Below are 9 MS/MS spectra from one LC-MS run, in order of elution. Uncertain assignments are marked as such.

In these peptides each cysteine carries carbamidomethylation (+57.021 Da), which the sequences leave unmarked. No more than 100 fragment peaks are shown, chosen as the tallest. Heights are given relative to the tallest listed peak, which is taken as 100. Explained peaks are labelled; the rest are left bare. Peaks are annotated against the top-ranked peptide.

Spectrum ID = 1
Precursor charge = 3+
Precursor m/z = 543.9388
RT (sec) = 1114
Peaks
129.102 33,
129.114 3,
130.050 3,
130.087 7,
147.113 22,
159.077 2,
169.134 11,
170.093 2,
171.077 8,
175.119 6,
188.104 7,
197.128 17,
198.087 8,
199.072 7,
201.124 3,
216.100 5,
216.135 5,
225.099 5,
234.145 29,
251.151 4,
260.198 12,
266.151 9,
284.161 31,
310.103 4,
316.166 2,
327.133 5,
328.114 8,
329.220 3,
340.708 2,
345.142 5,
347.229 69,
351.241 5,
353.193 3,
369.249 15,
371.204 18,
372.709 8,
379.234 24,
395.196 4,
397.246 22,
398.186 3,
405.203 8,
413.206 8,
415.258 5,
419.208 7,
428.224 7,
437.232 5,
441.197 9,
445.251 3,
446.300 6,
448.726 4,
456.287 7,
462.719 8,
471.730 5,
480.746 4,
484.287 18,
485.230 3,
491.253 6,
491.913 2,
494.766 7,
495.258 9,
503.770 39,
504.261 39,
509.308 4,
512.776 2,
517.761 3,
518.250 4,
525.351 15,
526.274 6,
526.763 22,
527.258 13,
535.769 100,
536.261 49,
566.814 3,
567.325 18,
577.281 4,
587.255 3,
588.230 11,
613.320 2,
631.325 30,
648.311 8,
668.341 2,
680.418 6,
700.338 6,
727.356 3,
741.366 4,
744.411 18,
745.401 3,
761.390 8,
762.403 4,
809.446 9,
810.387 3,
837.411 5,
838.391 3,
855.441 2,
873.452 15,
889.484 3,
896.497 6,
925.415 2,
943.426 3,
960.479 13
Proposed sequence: no peptide assigned

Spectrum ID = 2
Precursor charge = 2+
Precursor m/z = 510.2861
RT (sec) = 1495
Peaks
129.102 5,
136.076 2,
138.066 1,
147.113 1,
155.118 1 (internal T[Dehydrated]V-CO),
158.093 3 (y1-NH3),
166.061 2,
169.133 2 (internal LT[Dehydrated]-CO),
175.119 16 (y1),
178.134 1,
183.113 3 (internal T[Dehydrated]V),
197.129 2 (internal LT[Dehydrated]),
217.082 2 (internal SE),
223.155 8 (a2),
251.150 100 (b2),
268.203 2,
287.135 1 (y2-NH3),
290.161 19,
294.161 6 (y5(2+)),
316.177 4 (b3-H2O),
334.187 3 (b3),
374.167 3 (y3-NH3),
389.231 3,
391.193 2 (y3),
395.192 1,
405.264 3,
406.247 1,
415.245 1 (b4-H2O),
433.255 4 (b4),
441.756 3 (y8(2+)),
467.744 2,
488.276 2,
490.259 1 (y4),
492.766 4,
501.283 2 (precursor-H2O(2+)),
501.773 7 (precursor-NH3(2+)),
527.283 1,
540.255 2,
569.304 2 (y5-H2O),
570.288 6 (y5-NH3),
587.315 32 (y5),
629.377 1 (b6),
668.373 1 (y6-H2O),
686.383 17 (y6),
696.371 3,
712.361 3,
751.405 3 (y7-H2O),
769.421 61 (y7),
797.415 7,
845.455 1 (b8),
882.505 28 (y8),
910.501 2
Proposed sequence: HLT[Dehydrated]VPVSER
Estimated confidence: 0.90
Bond coverage: 7 of 8

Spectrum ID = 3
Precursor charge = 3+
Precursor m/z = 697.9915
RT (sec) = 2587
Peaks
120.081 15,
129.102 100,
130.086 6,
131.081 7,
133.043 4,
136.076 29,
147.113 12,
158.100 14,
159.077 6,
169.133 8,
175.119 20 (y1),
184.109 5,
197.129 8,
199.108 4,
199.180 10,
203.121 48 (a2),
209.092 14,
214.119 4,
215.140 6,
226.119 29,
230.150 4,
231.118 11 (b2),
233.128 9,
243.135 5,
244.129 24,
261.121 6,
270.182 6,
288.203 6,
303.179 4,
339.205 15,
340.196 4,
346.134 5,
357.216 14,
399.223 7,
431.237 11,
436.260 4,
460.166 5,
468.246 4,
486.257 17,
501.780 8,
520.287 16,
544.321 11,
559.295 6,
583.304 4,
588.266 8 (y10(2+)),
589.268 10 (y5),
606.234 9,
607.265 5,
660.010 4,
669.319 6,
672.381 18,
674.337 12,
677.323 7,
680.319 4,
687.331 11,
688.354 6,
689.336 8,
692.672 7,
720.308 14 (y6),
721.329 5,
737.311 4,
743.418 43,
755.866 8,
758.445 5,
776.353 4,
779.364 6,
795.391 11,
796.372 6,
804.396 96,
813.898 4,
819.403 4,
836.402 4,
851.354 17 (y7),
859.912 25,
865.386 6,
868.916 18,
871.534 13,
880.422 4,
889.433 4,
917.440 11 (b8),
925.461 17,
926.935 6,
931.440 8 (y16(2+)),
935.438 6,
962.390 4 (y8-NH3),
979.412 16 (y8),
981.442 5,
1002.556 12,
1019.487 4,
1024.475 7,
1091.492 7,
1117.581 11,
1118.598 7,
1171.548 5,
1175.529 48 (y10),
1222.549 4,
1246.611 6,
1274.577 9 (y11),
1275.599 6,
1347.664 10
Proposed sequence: MVDENTKVPVQMMNNEGR
Estimated confidence: 0.90
Bond coverage: 8 of 17

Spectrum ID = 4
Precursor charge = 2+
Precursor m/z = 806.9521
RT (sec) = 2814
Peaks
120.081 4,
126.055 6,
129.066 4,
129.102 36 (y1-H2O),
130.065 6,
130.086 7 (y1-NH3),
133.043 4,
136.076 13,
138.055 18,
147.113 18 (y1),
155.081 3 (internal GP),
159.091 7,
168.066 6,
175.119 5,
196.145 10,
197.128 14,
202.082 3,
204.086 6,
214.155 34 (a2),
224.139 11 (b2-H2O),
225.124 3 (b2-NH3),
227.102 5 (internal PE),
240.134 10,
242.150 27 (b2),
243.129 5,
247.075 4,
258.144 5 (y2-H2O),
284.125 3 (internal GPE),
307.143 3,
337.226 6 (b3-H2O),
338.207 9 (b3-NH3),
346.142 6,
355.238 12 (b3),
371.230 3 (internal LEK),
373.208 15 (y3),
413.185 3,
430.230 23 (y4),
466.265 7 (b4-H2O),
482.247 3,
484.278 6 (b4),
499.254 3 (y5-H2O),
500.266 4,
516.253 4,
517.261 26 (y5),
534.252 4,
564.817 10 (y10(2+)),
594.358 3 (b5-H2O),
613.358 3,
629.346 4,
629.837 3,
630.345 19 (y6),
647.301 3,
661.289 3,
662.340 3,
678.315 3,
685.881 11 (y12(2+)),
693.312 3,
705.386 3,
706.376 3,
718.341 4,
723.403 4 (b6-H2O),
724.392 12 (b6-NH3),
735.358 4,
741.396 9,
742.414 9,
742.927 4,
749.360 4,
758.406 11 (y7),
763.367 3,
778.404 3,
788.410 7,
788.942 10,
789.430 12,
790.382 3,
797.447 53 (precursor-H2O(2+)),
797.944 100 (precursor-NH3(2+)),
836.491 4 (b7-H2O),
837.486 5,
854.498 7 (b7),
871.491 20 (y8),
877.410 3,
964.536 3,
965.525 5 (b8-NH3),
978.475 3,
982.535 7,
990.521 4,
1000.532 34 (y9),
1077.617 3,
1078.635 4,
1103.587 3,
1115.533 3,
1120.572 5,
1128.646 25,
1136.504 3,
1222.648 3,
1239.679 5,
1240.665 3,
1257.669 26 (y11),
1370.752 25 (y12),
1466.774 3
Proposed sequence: QLLEKELQLSGPEK picked at isotope +1
Estimated confidence: 0.99
Bond coverage: 11 of 13

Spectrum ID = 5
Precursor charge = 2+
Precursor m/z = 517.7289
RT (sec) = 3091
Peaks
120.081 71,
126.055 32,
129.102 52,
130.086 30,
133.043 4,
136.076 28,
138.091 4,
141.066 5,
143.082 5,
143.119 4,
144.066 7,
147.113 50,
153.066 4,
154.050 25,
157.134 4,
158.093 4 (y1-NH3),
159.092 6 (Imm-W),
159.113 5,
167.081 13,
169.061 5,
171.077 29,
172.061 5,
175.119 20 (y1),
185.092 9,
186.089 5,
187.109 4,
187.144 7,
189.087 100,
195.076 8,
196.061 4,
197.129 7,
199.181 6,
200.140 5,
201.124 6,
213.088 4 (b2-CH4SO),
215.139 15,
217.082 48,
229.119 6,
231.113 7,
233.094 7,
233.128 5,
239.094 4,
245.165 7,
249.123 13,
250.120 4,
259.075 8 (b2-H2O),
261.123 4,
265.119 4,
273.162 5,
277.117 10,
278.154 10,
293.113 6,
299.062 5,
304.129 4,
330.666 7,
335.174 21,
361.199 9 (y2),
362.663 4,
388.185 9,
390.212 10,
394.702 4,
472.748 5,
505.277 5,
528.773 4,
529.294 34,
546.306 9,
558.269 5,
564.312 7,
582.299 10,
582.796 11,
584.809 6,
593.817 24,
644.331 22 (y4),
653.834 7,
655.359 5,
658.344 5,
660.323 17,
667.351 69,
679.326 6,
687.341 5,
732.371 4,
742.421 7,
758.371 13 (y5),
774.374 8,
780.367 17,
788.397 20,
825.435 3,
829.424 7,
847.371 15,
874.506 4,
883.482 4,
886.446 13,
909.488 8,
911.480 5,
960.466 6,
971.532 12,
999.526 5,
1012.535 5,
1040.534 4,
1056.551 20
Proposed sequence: EM[Oxidation]NPWWR
Estimated confidence: 0.30
Other candidates: EMNPW[Oxidation]WR 0.05
Too few site-determining ions to place the modification firmly.

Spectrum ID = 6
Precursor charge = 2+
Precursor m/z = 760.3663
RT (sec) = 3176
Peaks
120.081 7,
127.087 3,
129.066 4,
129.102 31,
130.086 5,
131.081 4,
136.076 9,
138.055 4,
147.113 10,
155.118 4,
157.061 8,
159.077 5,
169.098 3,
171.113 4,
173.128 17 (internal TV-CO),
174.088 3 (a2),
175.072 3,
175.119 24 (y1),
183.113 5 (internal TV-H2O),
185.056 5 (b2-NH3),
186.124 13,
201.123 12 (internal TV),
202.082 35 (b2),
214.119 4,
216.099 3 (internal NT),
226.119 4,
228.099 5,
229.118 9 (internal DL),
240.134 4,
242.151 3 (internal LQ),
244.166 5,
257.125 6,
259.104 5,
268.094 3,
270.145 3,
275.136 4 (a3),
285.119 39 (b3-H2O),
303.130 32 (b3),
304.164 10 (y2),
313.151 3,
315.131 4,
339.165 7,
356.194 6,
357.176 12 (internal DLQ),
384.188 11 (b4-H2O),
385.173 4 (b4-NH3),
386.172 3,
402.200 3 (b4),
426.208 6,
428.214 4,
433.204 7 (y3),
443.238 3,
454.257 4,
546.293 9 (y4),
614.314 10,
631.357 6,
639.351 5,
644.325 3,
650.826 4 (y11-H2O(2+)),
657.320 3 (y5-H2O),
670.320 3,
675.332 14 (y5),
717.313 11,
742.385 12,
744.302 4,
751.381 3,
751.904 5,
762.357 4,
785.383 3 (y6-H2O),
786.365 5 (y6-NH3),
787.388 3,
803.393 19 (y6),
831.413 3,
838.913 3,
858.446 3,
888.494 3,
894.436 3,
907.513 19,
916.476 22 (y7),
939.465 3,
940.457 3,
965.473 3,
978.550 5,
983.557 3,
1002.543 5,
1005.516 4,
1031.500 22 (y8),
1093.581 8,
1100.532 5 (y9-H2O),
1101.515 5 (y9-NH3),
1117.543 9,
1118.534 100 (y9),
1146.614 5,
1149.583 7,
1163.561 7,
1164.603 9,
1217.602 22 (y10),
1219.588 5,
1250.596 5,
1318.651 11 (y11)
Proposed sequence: SNTVSDLQQ[Deamidated]LEER
Estimated confidence: 0.98
Bond coverage: 11 of 12

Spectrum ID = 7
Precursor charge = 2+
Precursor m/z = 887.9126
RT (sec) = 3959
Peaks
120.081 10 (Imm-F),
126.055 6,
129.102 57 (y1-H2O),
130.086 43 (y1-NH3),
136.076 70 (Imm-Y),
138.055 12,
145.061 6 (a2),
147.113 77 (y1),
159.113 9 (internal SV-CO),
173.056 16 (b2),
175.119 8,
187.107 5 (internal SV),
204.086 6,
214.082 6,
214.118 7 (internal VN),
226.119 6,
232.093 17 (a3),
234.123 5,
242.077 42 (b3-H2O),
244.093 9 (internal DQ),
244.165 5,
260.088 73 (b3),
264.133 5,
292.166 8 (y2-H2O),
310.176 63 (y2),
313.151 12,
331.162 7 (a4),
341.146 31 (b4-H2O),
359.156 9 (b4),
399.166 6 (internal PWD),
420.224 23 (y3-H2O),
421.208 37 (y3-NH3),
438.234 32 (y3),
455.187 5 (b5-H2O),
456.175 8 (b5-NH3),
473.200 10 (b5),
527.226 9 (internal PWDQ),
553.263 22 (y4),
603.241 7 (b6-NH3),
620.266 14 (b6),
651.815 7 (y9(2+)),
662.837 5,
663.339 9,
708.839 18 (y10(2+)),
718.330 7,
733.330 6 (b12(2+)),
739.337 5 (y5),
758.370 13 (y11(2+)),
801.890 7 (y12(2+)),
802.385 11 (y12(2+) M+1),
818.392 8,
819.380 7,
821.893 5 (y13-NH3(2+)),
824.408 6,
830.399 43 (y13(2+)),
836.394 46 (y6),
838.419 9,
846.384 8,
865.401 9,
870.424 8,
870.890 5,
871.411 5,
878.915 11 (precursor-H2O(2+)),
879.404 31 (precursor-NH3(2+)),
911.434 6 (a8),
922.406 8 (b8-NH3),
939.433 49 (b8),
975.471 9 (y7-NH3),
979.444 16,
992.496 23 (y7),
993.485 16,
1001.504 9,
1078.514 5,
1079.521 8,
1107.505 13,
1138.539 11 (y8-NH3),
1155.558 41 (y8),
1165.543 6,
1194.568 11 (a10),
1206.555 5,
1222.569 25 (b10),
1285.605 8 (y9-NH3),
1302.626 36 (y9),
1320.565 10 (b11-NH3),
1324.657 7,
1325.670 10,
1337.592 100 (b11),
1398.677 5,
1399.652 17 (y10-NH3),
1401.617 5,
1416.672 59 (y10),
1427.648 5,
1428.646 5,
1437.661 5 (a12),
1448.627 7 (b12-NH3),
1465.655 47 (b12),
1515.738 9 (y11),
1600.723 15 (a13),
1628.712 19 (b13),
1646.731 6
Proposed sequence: DGSVNFYRPWDQYK
Estimated confidence: 0.99
Bond coverage: 13 of 13

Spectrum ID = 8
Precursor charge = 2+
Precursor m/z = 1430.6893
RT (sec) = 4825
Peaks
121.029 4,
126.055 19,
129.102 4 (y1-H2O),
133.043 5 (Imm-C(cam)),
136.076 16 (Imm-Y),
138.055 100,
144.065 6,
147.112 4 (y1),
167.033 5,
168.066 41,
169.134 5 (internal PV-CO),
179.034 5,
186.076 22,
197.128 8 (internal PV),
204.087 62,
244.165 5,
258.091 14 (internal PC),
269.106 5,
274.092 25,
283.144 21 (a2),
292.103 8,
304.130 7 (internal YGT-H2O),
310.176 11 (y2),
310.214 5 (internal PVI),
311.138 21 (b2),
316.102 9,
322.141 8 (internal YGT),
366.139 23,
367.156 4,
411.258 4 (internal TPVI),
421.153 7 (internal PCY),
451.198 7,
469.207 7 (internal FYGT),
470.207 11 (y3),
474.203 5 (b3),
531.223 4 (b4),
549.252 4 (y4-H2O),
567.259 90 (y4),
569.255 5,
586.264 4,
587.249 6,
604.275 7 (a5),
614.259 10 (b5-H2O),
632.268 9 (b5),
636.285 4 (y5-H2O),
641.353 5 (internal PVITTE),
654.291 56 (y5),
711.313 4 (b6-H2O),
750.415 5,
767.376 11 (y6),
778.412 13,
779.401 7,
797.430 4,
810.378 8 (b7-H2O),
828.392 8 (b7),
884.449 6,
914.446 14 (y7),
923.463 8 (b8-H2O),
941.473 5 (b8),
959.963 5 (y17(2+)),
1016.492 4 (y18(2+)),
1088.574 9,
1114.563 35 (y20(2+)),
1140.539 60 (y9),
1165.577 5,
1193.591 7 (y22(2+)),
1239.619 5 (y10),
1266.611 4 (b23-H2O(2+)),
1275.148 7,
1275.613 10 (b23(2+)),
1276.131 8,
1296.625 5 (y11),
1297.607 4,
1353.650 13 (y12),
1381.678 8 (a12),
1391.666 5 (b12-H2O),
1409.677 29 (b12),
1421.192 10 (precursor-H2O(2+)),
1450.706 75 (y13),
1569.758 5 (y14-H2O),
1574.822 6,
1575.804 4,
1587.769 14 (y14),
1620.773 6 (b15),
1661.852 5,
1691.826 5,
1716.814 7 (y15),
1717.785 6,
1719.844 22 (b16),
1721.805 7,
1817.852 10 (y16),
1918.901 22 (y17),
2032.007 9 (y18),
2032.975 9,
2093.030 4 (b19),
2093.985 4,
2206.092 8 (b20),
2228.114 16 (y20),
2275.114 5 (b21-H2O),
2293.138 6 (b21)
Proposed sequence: YFYGTPVITTEHPGGVPEFISPCYK picked at isotope +1
Estimated confidence: 0.99
Bond coverage: 21 of 24

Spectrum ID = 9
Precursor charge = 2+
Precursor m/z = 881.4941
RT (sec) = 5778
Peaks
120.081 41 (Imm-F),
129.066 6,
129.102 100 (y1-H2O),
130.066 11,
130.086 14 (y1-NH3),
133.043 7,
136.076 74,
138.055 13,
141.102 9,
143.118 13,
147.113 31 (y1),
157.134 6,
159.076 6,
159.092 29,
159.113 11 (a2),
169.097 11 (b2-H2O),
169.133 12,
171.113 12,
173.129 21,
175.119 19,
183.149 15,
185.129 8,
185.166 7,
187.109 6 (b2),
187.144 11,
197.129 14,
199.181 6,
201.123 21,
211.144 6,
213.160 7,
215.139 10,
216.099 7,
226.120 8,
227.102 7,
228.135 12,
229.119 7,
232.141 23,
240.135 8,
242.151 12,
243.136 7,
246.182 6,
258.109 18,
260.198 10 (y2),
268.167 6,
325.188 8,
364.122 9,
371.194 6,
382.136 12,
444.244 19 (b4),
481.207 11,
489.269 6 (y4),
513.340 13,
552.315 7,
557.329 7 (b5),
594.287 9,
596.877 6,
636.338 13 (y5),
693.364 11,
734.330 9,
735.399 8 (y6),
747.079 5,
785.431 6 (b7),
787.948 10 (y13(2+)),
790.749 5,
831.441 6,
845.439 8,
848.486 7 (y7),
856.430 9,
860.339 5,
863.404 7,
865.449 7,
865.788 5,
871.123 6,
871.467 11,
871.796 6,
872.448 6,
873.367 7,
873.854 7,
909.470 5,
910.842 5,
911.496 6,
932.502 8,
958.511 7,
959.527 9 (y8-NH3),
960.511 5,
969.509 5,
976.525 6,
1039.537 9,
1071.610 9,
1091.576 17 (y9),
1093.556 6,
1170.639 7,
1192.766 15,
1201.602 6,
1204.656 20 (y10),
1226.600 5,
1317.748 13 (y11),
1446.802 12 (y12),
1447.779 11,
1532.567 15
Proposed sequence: SVKEIIDQLVFDNLK picked at isotope +1
Estimated confidence: 0.99
Bond coverage: 12 of 14

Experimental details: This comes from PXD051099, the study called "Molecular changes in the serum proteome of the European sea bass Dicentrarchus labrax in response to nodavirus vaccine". Material from Dicentrarchus labrax was analysed. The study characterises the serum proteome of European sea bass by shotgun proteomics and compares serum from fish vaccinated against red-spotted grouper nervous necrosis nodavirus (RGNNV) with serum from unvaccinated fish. Recorded for this sample: material: blood serum. Digestion of the proteins employed trypsin. Instrument for these spectra: Orbitrap Exploris 480.